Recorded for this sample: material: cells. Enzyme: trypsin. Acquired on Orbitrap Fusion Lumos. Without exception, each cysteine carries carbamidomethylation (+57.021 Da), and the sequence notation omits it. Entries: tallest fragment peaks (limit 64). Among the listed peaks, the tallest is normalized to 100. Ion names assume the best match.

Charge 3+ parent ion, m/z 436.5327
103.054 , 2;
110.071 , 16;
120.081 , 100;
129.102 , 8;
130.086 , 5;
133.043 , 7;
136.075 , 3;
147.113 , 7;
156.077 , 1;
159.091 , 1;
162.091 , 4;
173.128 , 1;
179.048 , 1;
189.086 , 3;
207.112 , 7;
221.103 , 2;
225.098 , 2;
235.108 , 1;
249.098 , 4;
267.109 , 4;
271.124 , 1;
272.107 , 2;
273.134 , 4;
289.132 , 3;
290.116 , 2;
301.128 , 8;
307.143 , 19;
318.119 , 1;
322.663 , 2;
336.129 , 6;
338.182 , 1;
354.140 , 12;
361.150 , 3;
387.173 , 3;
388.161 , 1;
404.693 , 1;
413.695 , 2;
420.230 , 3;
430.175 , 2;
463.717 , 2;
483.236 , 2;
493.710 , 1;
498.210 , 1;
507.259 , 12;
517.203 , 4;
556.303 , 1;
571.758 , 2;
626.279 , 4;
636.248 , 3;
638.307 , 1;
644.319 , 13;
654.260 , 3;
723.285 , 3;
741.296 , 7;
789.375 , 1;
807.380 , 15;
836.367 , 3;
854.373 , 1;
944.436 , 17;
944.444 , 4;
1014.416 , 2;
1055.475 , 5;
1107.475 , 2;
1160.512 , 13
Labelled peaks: 147.11: y1 +K, 307.14: y2 +C, 420.23: y3 +L, 507.26: y4 +S, 644.32: y5 +H, 322.66: y5(2+), 807.38: y6 +Y, 944.44: y7 +H, 1160.51: y9 +SE, 235.11: b2 +FS, 129.10: y1-H2O, 130.09: y1-NH3, 289.13: y2-H2O, 290.12: y2-NH3, 789.38: y6-H2O, 463.72: y7-H2O(2+), 1055.48: y8-H2O, 571.76: y9-H2O(2+), 207.11: a2, 225.10: int(HS), 249.10: int(EH-H2O), 267.11: int(EH), 273.13: int(HY-CO), 301.13: int(HY), 336.13: int(SEH-H2O), 338.18: int(HSL), 354.14: int(SEH), 388.16: int(YHS), 430.18: int(EHY), 498.21: int(HSLC), 517.20: int(SEHY), 110.07: imm. H, 120.08: imm. F, 133.04: imm. C(cam), 136.08: imm. Y
Shortlist:
* FSEHYHSLCK (99%)
Modified residues: only the fixed ones; Chemical formula: C58H82N16O17S; Calculated monoisotopic mass: 1306.5765 Da; Share of listed intensity explained: 79%; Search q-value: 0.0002; Measured neutral mass: 1306.576 Da